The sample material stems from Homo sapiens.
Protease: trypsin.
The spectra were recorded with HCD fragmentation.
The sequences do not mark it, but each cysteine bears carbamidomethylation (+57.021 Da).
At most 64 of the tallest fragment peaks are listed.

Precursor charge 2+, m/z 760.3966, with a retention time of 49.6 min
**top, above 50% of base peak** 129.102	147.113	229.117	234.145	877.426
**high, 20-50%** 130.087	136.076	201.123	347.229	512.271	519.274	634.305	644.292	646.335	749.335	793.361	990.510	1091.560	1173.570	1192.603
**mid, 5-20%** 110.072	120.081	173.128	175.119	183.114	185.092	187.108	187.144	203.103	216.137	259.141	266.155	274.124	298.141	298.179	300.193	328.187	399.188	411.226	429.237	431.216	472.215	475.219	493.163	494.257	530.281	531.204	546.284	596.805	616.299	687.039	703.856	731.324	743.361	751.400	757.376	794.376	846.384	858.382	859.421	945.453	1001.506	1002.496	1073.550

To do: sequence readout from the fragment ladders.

The 2+ precursor ion, m/z 760.3966, has neutral mass 1518.779 Da.

y-ion series, C-terminus onward, starting at 19.018 (water plus a proton):
y1 147.113: +128.095 = K
y2 234.145: +87.032 = S
y3 347.229: +113.084 = L/I
y5 519.274: +172.045 = a gap, perhaps D + G
y6 634.305: +115.031 = D
y7 749.335: +115.030 = D
y8 877.426: +128.091 = K
y9 990.510: +113.084 = L/I
y10 1091.560: +101.050 = T
y11 1192.603: +101.043 = T
Interval from the last y ion to the full peptide (MH+): 327.18 = a gap of unknown composition

For the b series, read from the N-terminus and start from a proton (1.007):
b2 229.117: +228.110 = a gap, perhaps D + L/I, or E + V, or M + P
b3 328.187: +99.070 = V
b4 429.237: +101.050 = T
b5 530.281: +101.044 = T
b? 1001.506: +471.225 = a gap of unknown composition
b? 1173.570: +172.064 = a gap, perhaps D + G
Final b -> MH+ less water: 328.21 = a gap of unknown composition

The steps fix (228.110 Da)VTTLKDD(172.064 Da)LSK, where a mass stands for residues that they leave open. L stands for leucine or isoleucine, which have the same mass.

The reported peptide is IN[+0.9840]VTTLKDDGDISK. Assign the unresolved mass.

IN[+0.9840] weighs 228.111, for the gap of 228.110.
GD weighs 172.048, for the gap of 172.064.
The peptide's calculated mass is 1518.778 Da.

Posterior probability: 99%
Assignments: y1-H2O 129.102, y1-NH3 130.087, y1 147.113, internal TT-H2O 185.092, a2 201.123, internal TT 203.103, y2-H2O 216.137, b2 229.117, y2 234.145, a3 300.193, b3 328.187, y3 347.229, b4-H2O 411.226, b4 429.237, b5-H2O 512.271, y5 519.274, b5 530.281, y10(2+) 546.284, y11(2+) 596.805, y6-H2O 616.299, y6 634.305, y12(2+) 646.335, y13(2+) 703.856, y7-H2O 731.324, y7 749.335, precursor-H2O(2+) 751.400, y8-H2O 859.421, y8 877.426, y9 990.510, b9 1001.506, y10-H2O 1073.550, y10 1091.560, b11 1173.570, y11 1192.603